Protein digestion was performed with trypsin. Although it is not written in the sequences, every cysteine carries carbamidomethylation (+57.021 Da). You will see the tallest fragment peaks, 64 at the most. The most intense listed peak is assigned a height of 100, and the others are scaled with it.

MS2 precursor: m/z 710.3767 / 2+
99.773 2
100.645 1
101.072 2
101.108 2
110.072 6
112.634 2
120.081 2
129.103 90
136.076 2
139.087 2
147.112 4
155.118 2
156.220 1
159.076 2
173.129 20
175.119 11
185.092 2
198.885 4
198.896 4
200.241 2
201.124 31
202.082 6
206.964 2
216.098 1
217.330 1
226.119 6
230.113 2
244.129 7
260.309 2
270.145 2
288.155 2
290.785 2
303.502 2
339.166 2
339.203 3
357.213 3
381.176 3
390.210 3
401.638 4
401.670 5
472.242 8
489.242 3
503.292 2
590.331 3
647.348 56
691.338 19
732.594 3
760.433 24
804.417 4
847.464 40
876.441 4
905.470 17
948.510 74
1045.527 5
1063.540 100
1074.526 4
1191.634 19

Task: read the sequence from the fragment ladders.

The precursor at m/z 710.3767 with charge 2+ has a neutral mass of 1418.739 Da.

y ladder as read from the C-terminus, with water plus a proton (19.018) as the base:
y1 175.119: +156.101 = R
y3 390.210: +215.091 = a gap that fits N + T, or Q + S (order open)
y4 503.292: +113.082 = L/I
y5 590.331: +87.039 = S
y6 647.348: +57.017 = G
y7 760.433: +113.085 = L/I
y8 847.464: +87.031 = S
y9 948.510: +101.046 = T
y10 1063.540: +115.030 = D
y11 1191.634: +128.094 = K
Subtract the last y ion from the whole peptide (MH+): 228.11 = a gap that fits D + L/I, or E + V, or M + P (order open)

b ions, from the N-terminus, starting at a proton (1.007):
b 357.213: +356.206 = an open gap
b 472.242: +115.029 = D

Combined: [228.11 Da]KDTSLGSL[215.091 Da]R. These steps give only the mass of each gap. Any L could be I.

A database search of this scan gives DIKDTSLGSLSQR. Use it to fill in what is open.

The gap of 228.11 is DI, calculated 228.111.
The gap of 215.091 is SQ, calculated 215.091.
The peptide's calculated mass is 1418.737 Da.

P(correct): 0.99
Peaks accounted for:
ion	m/z
y1	175.119
y3	390.210
y4	503.292
y5	590.331
y6	647.348
y7	760.433
y8	847.464
y9	948.510
y10	1063.540
y11	1191.634
b3	357.213
b4	472.242
y10-H2O	1045.527
b3-H2O	339.203
a2	201.124
int SQ	216.098
int KD	244.129
int SLS-H2O	270.145
int SLS	288.155
imm(Q)	101.072
imm(K)	101.108